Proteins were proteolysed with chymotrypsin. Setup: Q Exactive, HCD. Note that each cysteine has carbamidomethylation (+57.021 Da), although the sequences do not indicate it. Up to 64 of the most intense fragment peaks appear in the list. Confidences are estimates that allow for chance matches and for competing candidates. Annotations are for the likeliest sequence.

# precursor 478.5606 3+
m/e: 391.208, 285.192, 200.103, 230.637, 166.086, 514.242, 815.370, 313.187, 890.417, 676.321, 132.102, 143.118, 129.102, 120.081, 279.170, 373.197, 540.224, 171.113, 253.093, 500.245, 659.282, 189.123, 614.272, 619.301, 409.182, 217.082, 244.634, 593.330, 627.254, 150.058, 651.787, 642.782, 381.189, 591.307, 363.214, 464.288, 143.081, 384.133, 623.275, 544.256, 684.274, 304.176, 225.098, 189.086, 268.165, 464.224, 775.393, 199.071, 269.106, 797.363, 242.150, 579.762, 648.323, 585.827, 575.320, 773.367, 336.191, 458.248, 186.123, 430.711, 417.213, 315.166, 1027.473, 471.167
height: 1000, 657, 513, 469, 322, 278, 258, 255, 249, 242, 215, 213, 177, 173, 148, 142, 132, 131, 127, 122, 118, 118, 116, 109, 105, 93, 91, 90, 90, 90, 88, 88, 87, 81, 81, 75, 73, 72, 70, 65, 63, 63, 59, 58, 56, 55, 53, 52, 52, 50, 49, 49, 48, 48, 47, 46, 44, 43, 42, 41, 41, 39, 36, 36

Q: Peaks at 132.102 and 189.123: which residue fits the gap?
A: Subtraction gives 57.021, which matches the residue mass of glycine (G) (57.021).

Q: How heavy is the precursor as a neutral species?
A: 1432.660 Da, which is the difference m/z − 1.00728 multiplied by 3.

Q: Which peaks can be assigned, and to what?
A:
132.102  y1 +L
189.123  y2 +G
544.256  y5 +HMS
659.282  y6 +D
815.370  y8 +GV
304.176  b2 +RF
391.208  b3 +S
244.634  b4^2 +P
619.301  b5 +M
676.321  b6 +G
775.393  b7 +V
890.417  b8 +D
1027.473  b9 +H
514.242  b9^2
579.762  b10^2 +M
623.275  b11^2 +S
651.787  b12^2 +G
171.113  y2-18
797.363  y8-18
373.197  b3-18
614.272  b11-18^2
642.782  b12-18^2
363.214  a3
591.307  a5
648.323  a6
225.098  internal-DH-28
253.093  internal-DH
269.106  internal-HM
384.133  internal-DHM
409.182  internal-GVDH
471.167  internal-DHMS
120.081  imm(F)

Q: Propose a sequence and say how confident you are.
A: RFSPMGVDHMSGL
Match probability: 0.99

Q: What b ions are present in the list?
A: b2, b3, b4, b5, b6, b7, b8, b9, b10, b11 and b12.

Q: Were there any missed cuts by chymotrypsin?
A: Yes, 1; the enzyme did not cut after F2.